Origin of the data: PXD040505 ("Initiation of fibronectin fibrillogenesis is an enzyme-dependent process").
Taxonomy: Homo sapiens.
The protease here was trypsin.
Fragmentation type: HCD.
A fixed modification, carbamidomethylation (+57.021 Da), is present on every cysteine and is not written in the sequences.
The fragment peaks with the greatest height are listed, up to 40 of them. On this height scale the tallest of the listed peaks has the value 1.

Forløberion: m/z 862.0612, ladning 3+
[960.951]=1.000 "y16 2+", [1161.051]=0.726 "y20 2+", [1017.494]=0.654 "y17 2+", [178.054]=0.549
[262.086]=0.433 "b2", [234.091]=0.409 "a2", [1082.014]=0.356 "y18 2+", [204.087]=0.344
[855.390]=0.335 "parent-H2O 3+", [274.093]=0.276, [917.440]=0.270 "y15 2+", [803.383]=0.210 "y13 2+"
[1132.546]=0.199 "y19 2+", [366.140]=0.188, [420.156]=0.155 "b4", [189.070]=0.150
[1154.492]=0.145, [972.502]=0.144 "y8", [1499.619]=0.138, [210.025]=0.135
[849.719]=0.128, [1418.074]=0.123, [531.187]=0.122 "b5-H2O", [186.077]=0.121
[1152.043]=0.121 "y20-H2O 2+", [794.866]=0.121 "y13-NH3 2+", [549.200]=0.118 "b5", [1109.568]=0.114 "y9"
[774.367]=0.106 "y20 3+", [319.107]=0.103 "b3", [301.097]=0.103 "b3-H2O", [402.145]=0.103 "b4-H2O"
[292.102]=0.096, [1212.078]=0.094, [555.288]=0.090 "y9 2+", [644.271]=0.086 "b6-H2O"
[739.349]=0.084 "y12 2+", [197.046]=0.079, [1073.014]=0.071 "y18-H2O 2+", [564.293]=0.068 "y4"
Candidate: CTGTELSLDQCAHHGTHITCKR via the M+2 peak 0.99
Molecular formula: C103H168N36O36S3; Share of listed intensity explained: 71%; Cleavages seen: 11 of 21; Protein: Lysyl oxidase homolog 3 (LOXL3, P58215); Organism: Homo sapiens; Neutral mass: 2583.162 Da (M+2 peak); Order not shown by the fragments: C1-T2, L8-D9, C11-H13, G15-I18, T19-R22